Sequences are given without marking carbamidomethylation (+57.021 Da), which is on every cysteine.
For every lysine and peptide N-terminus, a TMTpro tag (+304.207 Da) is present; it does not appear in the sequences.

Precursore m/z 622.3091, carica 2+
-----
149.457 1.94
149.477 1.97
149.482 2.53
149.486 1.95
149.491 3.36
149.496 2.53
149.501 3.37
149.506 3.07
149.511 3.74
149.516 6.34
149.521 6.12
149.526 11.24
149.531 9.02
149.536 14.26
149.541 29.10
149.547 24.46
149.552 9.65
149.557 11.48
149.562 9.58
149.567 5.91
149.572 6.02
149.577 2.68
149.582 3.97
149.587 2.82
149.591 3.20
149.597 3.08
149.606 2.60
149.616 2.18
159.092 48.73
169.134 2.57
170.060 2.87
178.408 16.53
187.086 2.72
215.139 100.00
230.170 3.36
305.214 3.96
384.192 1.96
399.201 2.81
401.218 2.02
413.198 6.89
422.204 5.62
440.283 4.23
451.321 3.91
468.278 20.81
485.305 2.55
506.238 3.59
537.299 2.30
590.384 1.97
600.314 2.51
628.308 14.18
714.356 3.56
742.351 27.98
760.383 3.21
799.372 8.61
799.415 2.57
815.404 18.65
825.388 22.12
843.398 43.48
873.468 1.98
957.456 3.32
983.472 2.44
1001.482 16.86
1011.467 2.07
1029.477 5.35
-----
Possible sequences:
#1 YCNTWPV - fairly high
Modifications: only the fixed ones; Theoretical neutral mass: 1242.6028 Da; Error: +0.7 ppm; Explained intensity: 55%; Protein match: Sorbitol dehydrogenase (SORD, Q00796); Species: Homo sapiens
Fragment annotation: 159.092: imm. W | 215.139: y2 | 305.214: cleaved tag | 401.218: y3 | 440.283: a1 | 468.278: b1 | 600.314: a2 | 628.308: b2 | 714.356: a3 | 742.351: b3 | 815.404: a4 | 825.388: b4-H2O | 843.398: b4 | 1001.482: a5 | 1011.467: b5-H2O | 1029.477: b5

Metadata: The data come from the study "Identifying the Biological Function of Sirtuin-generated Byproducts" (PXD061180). The sample derives from Homo sapiens. Sample conditions: strain: HCT116; material: cell lysate; extract: soluble fraction after 48-58 °C heat gradient; multiplexed treatments: water control, O-acetyl-ADP-ribose, ADP-ribose, nicotinamide, NAD, AMP (1 mM each). enzyme=trypsin. For these measurements the instrument was Orbitrap Fusion Lumos and fragmentation was done by HCD.